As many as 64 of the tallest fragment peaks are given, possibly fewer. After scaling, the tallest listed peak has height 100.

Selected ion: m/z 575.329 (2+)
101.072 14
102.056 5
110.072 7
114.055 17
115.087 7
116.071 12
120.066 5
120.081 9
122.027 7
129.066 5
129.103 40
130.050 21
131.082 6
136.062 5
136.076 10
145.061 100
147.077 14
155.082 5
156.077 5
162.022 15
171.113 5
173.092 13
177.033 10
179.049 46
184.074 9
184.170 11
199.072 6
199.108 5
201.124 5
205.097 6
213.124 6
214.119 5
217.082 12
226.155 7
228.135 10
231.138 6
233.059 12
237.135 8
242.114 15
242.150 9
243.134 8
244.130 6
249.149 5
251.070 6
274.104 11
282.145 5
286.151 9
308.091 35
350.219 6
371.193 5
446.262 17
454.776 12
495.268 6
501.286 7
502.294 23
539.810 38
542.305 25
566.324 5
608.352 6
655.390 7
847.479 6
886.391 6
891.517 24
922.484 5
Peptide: (+42.01)-AQPRIPAARGA
Estimated probability: 99%
PTMs: acetylation on the N-terminus | Chemical formula: C49H84N18O14 | Bond coverage: 6 of 10 | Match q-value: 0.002 | Species: Mus musculus | Neutral mass: 1148.643 Da
Marked peaks:
147.08  y(2) +GA
542.31  y(6)
655.39  y(7) +I
454.78  y(9)^2 +PR
114.06  b(1) +(+42.01)-A
242.11  b(2) +Q
495.27  b(4) +PR
608.35  b(5) +I
847.48  b(8) +PAA
502.29  b(9)^2 +R
129.07  y(2)-H2O
286.15  y(3)-NH3
891.52  y(9)-NH3
446.26  y(9)-NH3^2
214.12  a(2)
566.32  prec-H2O^2
101.07  immonium Q

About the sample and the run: organism=Mus musculus. Sample conditions: material: liver; strain: C57BL/KS; genotype: Lepr db/+; health: lean control; time: age 15 weeks. The experiment did not involve protease digestion of the sample. Method used for fragmentation: HCD.